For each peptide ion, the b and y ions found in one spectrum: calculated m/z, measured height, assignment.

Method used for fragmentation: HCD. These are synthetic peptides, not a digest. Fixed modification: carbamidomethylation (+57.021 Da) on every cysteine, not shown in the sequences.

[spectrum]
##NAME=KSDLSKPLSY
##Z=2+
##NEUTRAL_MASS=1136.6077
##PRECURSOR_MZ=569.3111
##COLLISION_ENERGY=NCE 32
# m/z	Abundance	ion
479.250	100	y4+
269.113	84	y2+
216.134	75	b2+
182.081	59	y1+
1009.520	57	y9+
659.372	53	b6+
694.377	31	y6+
531.277	27	b5+
869.509	27	b8+
331.161	26	b3+
922.488	26	y8+
435.258	24	b8++
444.245	24	b4+
607.345	24	y5+
478.774	20	b9++
807.461	20	y7+
378.716	12	b7++
382.197	6	y3+
756.425	6	b7+
956.541	6	b9+

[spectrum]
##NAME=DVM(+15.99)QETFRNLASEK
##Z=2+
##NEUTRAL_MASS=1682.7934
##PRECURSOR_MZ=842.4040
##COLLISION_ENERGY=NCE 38
# m/z	Abundance	ion
215.103	100	b2+
363.187	99	y3+
147.113	97	y1+
1194.611	73	y10+
1065.569	60	y9+
1322.670	48	y11+
362.138	39	b3+
276.155	38	y2+
434.225	37	y4+
964.521	29	y8+
661.839	19	y11++
817.453	18	y7+
661.352	17	y6+
547.309	16	y5+
1137.499	15	b9+
735.356	13	y12++
619.239	9	b5+
569.253	8	b9++
1250.583	6	b10+

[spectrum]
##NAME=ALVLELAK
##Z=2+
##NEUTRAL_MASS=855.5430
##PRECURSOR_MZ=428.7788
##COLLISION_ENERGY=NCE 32
# m/z	Abundance	ion
672.429	100	y6+
573.361	82	y5+
185.128	76	b2+
331.234	44	y3+
218.150	42	y2+
460.277	39	y4+
147.113	18	y1+
284.197	11	b3+
526.324	6	b5+
785.513	5	y7+
397.281	2	b4+
336.718	1	y6++

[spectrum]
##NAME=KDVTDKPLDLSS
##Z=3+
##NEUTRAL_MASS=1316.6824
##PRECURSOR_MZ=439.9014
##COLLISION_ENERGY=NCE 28
# m/z	Abundance	ion
106.050	100	y1+
506.769	91	b9++
563.311	69	b10++
193.082	41	y2+
559.272	28	b5+
343.198	25	b3+
606.827	22	b11++
449.256	15	b8++
244.129	13	b2+
687.367	13	b6+
444.245	12	b4+
897.504	7	b8+
1012.531	6	b9+
784.420	5	b7+
595.301	4	y11++
392.714	2	b7++

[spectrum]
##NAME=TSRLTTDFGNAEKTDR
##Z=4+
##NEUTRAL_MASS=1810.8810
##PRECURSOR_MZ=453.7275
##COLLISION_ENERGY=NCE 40
# m/z	Abundance	ion
175.119	100	y1+
391.194	55	y3+
345.188	38	b3+
519.289	37	y4+
445.720	29	y8++
648.331	23	y5+
719.368	20	y6+
890.433	19	y8+
360.188	18	y6++
189.087	14	b2+
290.146	13	y2+
458.272	13	b4+
417.209	11	y7++
559.320	11	b5+
775.394	9	b7+
833.411	8	y7+
260.148	7	y4++
280.164	3	b5++
324.669	3	y5++
576.768	3	y10++
1037.501	3	y9+
229.640	2	b4++
660.367	1	b6+

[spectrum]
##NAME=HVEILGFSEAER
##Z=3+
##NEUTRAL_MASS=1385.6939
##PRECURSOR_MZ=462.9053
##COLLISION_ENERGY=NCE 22
# m/z	Abundance	ion
591.273	100	y5+
649.367	87	b6+
479.261	66	b4+
795.363	43	y7+
375.199	37	y3+
504.241	37	y4+
796.435	24	b7+
296.140	22	y5++
369.674	17	y6++
738.342	12	y6+
442.237	10	b8++
325.187	8	b6++
366.177	8	b3+
296.676	7	b5++
304.162	6	y2+
175.119	5	y1+
398.721	5	b7++
237.135	4	b2+
883.467	4	b8+
398.185	3	y7++
454.727	3	y8++

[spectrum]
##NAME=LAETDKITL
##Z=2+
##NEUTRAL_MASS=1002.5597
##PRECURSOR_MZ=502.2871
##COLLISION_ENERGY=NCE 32
# m/z	Abundance	ion
185.128	100	b2+
819.446	51	y7+
658.341	48	b6+
890.483	44	y8+
132.102	38	y1+
233.150	35	y2+
690.403	34	y6+
872.472	20	b8+
771.425	18	b7+
589.356	14	y5+
314.171	11	b3+
474.329	10	y4+
530.246	6	b5+
436.740	5	b8++
415.219	4	b4+
445.745	3	y8++
346.234	2	y3+

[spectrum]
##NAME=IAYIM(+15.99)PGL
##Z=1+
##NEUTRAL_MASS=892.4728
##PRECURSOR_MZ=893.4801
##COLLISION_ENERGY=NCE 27
# m/z	Abundance	ion
608.311	100	b5+
433.212	54	y4+
286.176	28	y3+
461.276	25	b4+
348.192	20	b3+
709.359	9	y6+
762.385	8	b7+
546.296	7	y5+
705.364	3	b6+
780.396	2	y7+

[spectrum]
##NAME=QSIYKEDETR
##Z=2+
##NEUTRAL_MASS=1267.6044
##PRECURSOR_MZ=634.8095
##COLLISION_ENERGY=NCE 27
# m/z	Abundance	ion
940.437	100	y7+
276.167	86	y2+
649.279	79	y5+
777.374	71	y6+
570.780	43	y9++
405.209	36	y3+
470.722	36	y7++
527.264	36	y8++
1053.521	36	y8+
216.098	29	b2+
329.182	29	b3+
520.236	29	y4+
993.452	21	b8+
175.119	14	y1+
389.190	14	y6++
864.410	7	b7+